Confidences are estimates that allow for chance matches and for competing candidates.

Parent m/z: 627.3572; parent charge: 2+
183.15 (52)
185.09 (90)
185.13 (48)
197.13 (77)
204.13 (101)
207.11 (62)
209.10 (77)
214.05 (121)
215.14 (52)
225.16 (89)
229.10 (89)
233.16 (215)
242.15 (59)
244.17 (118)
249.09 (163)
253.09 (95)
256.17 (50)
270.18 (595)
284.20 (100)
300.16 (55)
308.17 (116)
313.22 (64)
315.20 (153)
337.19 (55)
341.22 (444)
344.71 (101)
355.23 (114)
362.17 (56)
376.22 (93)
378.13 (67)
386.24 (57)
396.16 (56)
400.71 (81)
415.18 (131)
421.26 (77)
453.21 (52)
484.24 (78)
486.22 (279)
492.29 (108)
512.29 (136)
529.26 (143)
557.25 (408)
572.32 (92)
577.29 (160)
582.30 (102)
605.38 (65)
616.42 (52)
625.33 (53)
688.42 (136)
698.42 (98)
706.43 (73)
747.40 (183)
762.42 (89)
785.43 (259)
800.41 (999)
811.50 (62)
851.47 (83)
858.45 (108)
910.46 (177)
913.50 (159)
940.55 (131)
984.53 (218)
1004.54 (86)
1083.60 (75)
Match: AVVAIPMWAAPK
Confidence: confident, 99%
Chemical formula: C60H96N14O13S
Calculated mass: 1252.7002 Da
Precursor mass error: -0.3 ppm
Cleavages seen: 8 of 11
Taxon: Chlorobaculum tepidum
Measured neutral mass: 1252.700 Da
Order not fixed by the main ion series: A1-V2, P6-M7, P11-K12
Fragment annotation: y2 = 244.17, b3 = 270.18, int(VAI) = 284.20, a4 = 313.22, y3 = 315.20, b4 = 341.22, y4 = 386.24, y7++ = 400.71, int(PMW) = 415.18, int(PMWA) = 486.22, int(PMWAA) = 557.25, y5 = 572.32, y7 = 800.41, y8 = 913.50, y9 = 984.53, y10 = 1083.60
Probably co-isolated: HAVIALTYVYGIGNTSAK (3+), giving b2 = 209.10, b3 = 308.17, b4 = 421.26, b5 = 492.29, y6 = 577.29, b6 = 605.38, b7 = 706.43, y8 = 747.40, y9 = 910.46

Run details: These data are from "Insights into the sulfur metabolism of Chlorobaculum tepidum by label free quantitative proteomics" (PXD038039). The biological source of the sample is Chlorobaculum tepidum TLS. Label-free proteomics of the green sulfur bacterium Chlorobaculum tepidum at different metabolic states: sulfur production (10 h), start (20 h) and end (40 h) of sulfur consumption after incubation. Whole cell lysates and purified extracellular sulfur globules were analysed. Protease for the digest: trypsin. Precursor fragmentation: HCD.